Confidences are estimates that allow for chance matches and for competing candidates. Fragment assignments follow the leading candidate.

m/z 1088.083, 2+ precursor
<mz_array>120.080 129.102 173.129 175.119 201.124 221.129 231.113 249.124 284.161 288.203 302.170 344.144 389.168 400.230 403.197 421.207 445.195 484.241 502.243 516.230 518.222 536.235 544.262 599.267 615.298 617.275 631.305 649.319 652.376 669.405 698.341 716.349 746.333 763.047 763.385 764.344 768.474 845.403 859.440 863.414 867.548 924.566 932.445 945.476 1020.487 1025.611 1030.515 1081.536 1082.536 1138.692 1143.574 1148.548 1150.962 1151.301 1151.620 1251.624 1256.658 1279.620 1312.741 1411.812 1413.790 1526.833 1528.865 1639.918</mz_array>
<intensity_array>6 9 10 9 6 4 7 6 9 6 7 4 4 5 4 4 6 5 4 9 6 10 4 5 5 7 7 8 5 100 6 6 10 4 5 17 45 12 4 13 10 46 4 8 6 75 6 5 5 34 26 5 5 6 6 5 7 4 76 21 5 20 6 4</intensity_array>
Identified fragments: 175.12 [y1 +R]; 288.20 [y2 +L]; 669.41 [y6]; 768.47 [y7 +V]; 867.55 [y8 +V]; 924.57 [y9 +G]; 1025.61 [y10 +T]; 1138.69 [y11 +I]; 1312.74 [y12 +C(+71.04)]; 1411.81 [y13 +V]; 1526.83 [y14 +D]; 1639.92 [y15 +L]; 249.12 [b2 +FT]; 421.21 [b4 +AT]; 536.24 [b5 +D]; 649.32 [b6 +L]; 764.34 [b7 +D]; 863.41 [b8 +V]; 652.38 [y6-NH3]; 231.11 [b2-H2O]; 403.20 [b4-H2O]; 518.22 [b5-H2O]; 631.31 [b6-H2O]; 746.33 [b7-H2O]; 845.40 [b8-H2O]; 221.13 [a2]; 344.14 [internal DLD]; 389.17 [internal TATD]; 445.20 [internal TDLD]; 120.08 [immonium F]
Ranking:
1) FTATDLDVC(+71.04)ITGVVPANVLR, 0.90
PTMs: propionamide on C9 | Formula: C96H159N25O30S | Calculated mass: 2174.1405 Da | Intensity explained: 73% | Bond coverage: 14 of 19 | Protein match: Beta sliding clamp (Amuc_0816, B2UQB4) | Residues whose order the peaks leave open: F1-T2, A3-T4, P15-V18

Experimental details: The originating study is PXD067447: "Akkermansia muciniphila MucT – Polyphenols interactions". Sample source (organism): Akkermansia muciniphila ATCC BAA-835. Proteins were proteolysed with trypsin. Spectra were recorded on Orbitrap Exploris 480 using HCD fragmentation.